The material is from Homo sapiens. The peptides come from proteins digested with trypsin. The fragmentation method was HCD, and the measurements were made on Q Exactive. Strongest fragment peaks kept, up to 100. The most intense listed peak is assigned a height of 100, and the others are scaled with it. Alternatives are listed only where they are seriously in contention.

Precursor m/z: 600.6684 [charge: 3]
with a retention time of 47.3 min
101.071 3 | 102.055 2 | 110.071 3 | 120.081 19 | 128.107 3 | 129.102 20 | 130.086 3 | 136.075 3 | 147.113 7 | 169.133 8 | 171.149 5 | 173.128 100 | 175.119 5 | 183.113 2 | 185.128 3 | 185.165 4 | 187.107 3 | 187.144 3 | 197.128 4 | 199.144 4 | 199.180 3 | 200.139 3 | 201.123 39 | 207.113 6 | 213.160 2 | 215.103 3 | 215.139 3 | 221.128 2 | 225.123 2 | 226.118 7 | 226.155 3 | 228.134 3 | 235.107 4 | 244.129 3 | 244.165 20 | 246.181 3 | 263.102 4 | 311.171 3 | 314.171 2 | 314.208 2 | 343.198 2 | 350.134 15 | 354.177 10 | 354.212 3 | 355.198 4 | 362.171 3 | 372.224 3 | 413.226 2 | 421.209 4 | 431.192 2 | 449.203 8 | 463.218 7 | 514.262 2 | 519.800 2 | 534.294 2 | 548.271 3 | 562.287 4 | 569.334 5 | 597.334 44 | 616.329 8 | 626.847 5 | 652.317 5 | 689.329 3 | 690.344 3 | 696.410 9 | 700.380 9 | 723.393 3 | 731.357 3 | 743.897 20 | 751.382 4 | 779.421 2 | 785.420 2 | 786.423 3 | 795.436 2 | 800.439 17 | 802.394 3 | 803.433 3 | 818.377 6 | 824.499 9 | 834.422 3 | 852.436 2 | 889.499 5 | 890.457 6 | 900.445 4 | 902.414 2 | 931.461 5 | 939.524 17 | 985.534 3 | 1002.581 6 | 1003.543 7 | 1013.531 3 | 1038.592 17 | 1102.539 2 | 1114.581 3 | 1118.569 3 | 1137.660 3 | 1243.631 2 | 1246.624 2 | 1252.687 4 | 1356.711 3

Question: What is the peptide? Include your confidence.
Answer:
1. SLLSFDVVDKVPQQPK	high, 99%

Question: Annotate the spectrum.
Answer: [(147.11, "y1"), (244.17, "y2"), (372.22, "y3"), (597.33, "y5"), (824.50, "y7"), (939.52, "y8"), (1038.59, "y9"), (519.80, "y9²⁺"), (1137.66, "y10"), (569.33, "y10²⁺"), (1252.69, "y11"), (626.85, "y11²⁺"), (700.38, "y12²⁺"), (743.90, "y13²⁺"), (800.44, "y14²⁺"), (201.12, "b2"), (314.21, "b3"), (129.10, "y1-H2O"), (130.09, "y1-NH3"), (226.16, "y2-H2O"), (354.21, "y3-H2O"), (355.20, "y3-NH3"), (183.11, "b2-H2O"), (173.13, "a2"), (169.13, "internal VP-CO"), (171.15, "internal VV-CO"), (187.11, "internal DV-CO"), (197.13, "internal VP"), (199.14, "internal VV"), (207.11, "internal SF-CO"), (215.10, "internal DV"), (226.12, "internal PQ"), (235.11, "internal SF"), (244.13, "internal DK"), (263.10, "internal FD"), (314.17, "internal DVV"), (343.20, "internal VDK"), (350.13, "internal SFD"), (354.18, "internal PQQ"), (362.17, "internal FDV"), (449.20, "internal SFDV"), (463.22, "internal LSFD"), (101.07, "immonium Q"), (120.08, "immonium F")]

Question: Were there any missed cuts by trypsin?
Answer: Yes, 1: after K10.

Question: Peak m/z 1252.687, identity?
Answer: m/z: 1252.687 | Ion: y11 | Description: the last 11 residues (DVVDKVPQQPK), charge 1+